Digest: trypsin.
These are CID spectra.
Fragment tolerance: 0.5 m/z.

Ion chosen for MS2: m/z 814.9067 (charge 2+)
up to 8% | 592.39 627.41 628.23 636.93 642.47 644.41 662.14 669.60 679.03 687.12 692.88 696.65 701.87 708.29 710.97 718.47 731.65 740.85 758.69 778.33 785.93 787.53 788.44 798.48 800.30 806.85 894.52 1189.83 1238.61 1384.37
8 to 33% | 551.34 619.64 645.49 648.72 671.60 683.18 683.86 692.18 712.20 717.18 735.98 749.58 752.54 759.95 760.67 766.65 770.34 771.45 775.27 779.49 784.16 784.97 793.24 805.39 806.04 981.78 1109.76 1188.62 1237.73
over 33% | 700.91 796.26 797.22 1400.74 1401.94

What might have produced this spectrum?
AQQIHSQTSQQYPL
How sure: firm

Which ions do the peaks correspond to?
1188.62 is y10; 779.49 is y13^2; 894.52 is b8; 981.78 is b9; 1109.76 is b10; 1237.73 is b11; 619.64 is b11^2; 1400.74 is b12; 700.91 is b12^2; 749.58 is b13^2; 718.47 is y6-17; 806.04 is parent-18^2; 1238.61 is b11 iso1; 1401.94 is b12 iso1

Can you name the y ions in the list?
y10 and y13.